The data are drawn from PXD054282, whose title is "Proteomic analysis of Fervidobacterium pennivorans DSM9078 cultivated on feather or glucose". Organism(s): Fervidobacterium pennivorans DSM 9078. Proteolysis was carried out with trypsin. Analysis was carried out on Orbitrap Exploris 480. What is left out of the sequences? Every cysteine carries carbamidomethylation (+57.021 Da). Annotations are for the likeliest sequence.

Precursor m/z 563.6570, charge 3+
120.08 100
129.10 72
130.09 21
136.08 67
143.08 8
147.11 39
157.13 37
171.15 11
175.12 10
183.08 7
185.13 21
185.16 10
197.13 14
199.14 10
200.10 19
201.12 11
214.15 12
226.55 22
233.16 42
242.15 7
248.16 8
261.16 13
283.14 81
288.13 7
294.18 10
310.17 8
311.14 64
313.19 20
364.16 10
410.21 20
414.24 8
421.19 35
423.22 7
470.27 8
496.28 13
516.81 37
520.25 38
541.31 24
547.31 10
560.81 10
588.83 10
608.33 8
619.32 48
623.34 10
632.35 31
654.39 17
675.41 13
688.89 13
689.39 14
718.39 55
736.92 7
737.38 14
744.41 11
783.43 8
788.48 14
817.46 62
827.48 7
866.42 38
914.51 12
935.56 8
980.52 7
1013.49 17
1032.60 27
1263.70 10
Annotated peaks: 147.11: y(1) +K, 248.16: y(2) +T, 547.31: y(5) +VEA, 675.41: y(6) +K, 788.48: y(7) +L, 935.56: y(8) +F, 1032.60: y(9) +P, 516.81: y(9)^2, 588.83: y(11)^2 +GS, 1263.70: y(12) +S, 632.35: y(12)^2, 688.89: y(13)^2 +L, 185.13: b(2) +LA, 313.19: b(3) +Q, 129.10: y(1)-H2O, 130.09: y(1)-NH3, 623.34: y(12)-H2O^2, 744.41: y(14)-NH3^2, 496.28: b(5)-NH3, 737.38: b(8)-NH3, 157.13: a(2), 120.08: imm. F, 689.39: y(13)^2+i
Match: LAQLSGSPFLKVEATK, probability 99%
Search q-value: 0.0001 | Species: Fervidobacterium pennivorans | Precursor neutral mass: 1687.949 Da | Order not shown by the fragments: L1-A2, G6-S7, V12-A14
Looks chimeric with: FYVVVVGCGK (2+), giving 311.14: b(2), 364.16: y(3), 410.21: b(3), 421.19: y(4), 520.25: y(5), 619.32: y(6), 718.39: y(7), 817.46: y(8), 980.52: y(9)